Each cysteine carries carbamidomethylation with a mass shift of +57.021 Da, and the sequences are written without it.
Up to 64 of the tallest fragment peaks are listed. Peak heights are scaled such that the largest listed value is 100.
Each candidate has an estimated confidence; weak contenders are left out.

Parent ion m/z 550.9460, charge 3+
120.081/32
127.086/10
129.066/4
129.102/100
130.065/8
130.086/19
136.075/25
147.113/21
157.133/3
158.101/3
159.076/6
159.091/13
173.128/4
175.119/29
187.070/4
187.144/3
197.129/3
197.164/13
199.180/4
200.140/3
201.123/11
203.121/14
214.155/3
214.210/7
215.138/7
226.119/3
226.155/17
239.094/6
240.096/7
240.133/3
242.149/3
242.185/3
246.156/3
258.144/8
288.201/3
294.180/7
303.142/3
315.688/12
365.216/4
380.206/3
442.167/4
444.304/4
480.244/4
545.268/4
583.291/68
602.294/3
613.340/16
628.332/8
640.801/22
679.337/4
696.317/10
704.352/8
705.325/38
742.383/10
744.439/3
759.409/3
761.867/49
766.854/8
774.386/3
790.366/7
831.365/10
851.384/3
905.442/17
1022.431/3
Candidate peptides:
1) KLEDGWYEGERLR [99%]
Modifications: none
Molecular formula: C73H111N21O23
Theoretical neutral mass: 1649.8162 Da
Precursor mass error: +0.0 ppm
Matched intensity: 45%
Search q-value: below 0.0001
Organism: Dreissena polymorpha
Order taken from the database: G5-Y7, G9-E10
Peak identities: 136.075 [immonium Y]; 159.076 [EG-CO internal]; 159.091 [immonium W]; 175.119 [y1]; 187.070 [EG internal]; 242.185 [b2]; 288.201 [y2]; 315.688 [y5++]; 380.206 [y6++]; 444.304 [y3]; 545.268 [p-NH3+++]; 583.291 [y9++]; 613.340 [y5-NH3]; 640.801 [y10++]; 696.317 [y11-H2O++]; 705.325 [y11++]; 742.383 [y6-NH3]; 759.409 [y6]; 761.867 [y12++]; 905.442 [y7-NH3]

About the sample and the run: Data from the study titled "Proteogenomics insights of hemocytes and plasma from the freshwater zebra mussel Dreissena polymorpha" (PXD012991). Species: Dreissena polymorpha. The peptides result from digestion with trypsin. Analysis was carried out on Q Exactive.